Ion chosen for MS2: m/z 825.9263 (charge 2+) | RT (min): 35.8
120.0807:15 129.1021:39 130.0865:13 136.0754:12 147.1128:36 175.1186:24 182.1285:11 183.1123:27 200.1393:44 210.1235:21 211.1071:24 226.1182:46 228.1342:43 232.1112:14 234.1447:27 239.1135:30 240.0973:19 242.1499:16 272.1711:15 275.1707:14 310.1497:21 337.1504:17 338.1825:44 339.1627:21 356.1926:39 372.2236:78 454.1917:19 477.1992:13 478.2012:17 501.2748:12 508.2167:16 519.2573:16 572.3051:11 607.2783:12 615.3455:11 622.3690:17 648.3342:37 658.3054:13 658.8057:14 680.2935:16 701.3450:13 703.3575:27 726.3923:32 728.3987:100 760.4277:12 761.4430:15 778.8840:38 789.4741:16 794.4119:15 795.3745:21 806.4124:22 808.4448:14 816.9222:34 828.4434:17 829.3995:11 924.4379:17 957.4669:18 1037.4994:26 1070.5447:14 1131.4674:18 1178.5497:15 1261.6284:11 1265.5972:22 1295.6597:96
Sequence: QVQPQLQQEAEPQK (high, 99%)
Modified residues: none; Formula: C70H115N21O25; From protein: Cip1-interacting zinc finger protein (CIZ1, Q9ULV3); Taxon: Homo sapiens; Precursor neutral mass: 1649.838 Da
Fragment matches:
y1 147.1128
y2 275.1707
y3 372.2236
y5 572.3051
y6 701.3450
y7 829.3995
y8 957.4669
y9 1070.5447
y11 1295.6597
y11++ 648.3342
b2 228.1342
b3 356.1926
y1-H2O 129.1021
y1-NH3 130.0865
y12-H2O++ 703.3575
b2-H2O 210.1235
b2-NH3 211.1071
b3-H2O 338.1825
b3-NH3 339.1627
b11-H2O 1261.6284
a2 200.1393
precursor-H2O++ 816.9222
internal-QP 226.1182
internal-QL 242.1499

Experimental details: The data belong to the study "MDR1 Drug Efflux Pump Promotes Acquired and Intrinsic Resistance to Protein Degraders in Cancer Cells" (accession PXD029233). The sample originates from Homo sapiens. The protease here was trypsin. Method used for fragmentation: HCD.